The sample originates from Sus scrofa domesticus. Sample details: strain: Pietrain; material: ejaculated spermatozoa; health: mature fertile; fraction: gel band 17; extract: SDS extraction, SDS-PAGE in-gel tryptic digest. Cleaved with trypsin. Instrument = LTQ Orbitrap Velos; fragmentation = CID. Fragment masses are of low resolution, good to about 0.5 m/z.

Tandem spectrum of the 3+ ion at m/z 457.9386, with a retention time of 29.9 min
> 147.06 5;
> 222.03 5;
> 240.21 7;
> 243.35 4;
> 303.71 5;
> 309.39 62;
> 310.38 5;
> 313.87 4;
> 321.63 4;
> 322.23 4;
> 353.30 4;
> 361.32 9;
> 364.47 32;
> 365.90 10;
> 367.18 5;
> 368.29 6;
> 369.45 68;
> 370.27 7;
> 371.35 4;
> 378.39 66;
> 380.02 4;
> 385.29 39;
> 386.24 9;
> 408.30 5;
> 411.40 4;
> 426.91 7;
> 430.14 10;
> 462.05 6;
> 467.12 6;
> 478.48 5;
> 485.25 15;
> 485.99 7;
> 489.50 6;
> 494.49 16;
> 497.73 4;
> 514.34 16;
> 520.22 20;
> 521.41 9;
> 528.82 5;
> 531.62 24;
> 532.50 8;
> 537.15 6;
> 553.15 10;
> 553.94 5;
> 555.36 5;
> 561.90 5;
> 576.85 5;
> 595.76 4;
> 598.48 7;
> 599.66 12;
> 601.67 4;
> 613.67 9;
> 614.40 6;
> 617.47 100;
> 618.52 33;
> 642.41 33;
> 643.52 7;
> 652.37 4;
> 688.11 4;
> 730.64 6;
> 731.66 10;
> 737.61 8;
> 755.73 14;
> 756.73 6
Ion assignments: 617.47 (y_5), 309.39 (y_5++), 730.64 (y_6), 365.90 (y_6++), 430.14 (y_7++), 494.49 (y_8++), 385.29 (b_3), 514.34 (b_4), 642.41 (b_5), 378.39 (b_6++), 426.91 (b_7++), 613.67 (b_10++), 599.66 (y_10-H2O++), 368.29 (b_3-NH3), 369.45 (b_6-H2O++), 386.24 (b_3 13C), 618.52 (y_5 13C), 643.52 (b_5 13C)
Potential peptides:
1. RVEEKLPPIYK - confident, 99%
PTMs: none | Theoretical neutral mass: 1370.7922 Da | Precursor error: +1.3 ppm | Explained intensity: 60% | Cleavages seen: 6 of 10 | Residues the ladder does not order: R1-E3, P8-Y10